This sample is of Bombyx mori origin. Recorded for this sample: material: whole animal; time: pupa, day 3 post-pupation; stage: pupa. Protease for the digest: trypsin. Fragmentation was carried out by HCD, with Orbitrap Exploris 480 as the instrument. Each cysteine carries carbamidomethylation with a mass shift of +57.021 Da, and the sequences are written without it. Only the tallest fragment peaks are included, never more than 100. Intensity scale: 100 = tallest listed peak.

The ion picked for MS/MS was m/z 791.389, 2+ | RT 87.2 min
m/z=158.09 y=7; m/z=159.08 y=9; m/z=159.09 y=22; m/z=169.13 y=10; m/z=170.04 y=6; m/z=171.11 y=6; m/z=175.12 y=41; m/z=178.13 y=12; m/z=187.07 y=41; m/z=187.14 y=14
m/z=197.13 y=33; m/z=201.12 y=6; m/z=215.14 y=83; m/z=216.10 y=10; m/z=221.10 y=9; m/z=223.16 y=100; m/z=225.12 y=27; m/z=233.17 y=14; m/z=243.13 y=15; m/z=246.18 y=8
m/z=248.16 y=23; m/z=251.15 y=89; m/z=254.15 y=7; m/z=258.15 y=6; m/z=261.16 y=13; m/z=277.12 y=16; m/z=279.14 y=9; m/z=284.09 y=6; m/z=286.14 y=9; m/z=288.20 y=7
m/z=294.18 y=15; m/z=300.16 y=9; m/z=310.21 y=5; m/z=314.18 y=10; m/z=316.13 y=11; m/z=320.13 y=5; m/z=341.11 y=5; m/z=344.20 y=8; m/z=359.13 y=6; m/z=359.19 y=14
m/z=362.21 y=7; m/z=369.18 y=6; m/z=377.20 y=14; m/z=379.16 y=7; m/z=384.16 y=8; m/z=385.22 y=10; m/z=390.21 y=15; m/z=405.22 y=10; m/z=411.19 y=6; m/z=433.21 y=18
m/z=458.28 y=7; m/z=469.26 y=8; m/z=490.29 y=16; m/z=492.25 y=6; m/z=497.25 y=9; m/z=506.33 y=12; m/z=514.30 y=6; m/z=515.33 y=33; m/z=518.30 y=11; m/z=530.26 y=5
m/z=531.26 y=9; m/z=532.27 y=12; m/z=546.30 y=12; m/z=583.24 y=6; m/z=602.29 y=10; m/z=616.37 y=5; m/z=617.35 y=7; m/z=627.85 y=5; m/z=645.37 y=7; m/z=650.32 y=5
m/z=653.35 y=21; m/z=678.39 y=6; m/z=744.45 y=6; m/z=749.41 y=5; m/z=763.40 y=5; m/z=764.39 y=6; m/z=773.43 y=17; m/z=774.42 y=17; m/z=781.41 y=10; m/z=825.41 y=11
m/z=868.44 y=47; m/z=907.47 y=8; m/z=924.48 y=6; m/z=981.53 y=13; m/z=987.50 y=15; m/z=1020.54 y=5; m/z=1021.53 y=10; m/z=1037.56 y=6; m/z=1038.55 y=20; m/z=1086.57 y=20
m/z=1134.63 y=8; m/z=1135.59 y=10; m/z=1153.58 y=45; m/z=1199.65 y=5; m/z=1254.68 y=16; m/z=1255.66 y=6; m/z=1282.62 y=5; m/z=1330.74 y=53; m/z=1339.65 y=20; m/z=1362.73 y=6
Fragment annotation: 215.14 is a2, 225.12 is b2-H2O, 243.13 is b2, 248.16 is y2, 258.15 is internal GIS, 286.14 is internal DGI, 359.19 is y3-H2O, 377.20 is y3, 379.16 is internal SQY, 411.19 is b4-H2O, 490.29 is y4, 492.25 is internal ISQY, 583.24 is b6-H2O, 653.35 is y5, 763.40 is y6-H2O, 764.39 is y6-NH3, 781.41 is y6, 868.44 is y7, 981.53 is y8, 1020.54 is y9-H2O, 1021.53 is y9-NH3, 1038.55 is y9, 1153.58 is y10, 1282.62 is y11, 1339.65 is y12
Ranked matches:
* ELGEDGISQYLETK: 99%
Mods: none; Chemical formula: C68H108N16O27; Backbone bonds with an ion: 11 of 13; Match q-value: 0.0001; Measured neutral mass: 1580.763 Da; Order not fixed by the main ion series: E1-L2, T13-K14